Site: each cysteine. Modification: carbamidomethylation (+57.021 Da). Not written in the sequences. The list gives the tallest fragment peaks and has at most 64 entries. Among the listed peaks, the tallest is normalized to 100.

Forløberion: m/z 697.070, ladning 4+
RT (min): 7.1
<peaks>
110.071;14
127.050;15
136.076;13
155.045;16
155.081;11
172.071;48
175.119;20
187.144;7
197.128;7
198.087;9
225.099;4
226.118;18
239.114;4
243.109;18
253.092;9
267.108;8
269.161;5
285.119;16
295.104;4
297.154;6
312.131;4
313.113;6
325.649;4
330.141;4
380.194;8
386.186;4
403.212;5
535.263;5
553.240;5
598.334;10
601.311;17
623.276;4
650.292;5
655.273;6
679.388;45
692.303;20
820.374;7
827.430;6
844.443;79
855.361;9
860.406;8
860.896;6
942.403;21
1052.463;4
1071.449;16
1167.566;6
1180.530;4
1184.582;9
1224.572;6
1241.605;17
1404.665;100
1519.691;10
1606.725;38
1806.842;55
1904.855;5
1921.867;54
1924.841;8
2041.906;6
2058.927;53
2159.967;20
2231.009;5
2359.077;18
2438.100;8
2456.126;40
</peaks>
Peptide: GNASPGAATHDSLSDYGPQDSRPTPMR
Certainty: likely
Other possibilities: GNASPGAATHDSISDYGPQDSRPTPMR (long shot)
The sequence fits with Ile and with Leu.
Precursor neutral mass: 2784.251 Da
Fragment annotation for the first candidate: imm. H (110.071), imm. Y (136.076), b2-NH3 (155.045), int PG (155.081), b2 (172.071), y1 (175.119), b3-H2O (225.099), int PQ (226.118), int TH (239.114), b3 (243.109), int HD (253.092), int PGAA (297.154), b4-H2O (312.131), b4-NH3 (313.113), b4 (330.141), y3-NH3 (386.186), y3 (403.212), y9-H2O^2+ (535.263), y5 (601.311), y7 (844.443), y15^2+ (860.406), y10-NH3 (1167.566), y10 (1184.582), y11-NH3 (1224.572), y11 (1241.605), y12 (1404.665), y13 (1519.691), y14 (1606.725), y16 (1806.842), y17-NH3 (1904.855), y17 (1921.867), y18-NH3 (2041.906), y18 (2058.927), y19 (2159.967), y20 (2231.009), y22 (2359.077), y23-H2O (2438.100), y23 (2456.126)

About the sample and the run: Proteolysis was carried out with trypsin. MS used: Orbitrap Fusion Lumos.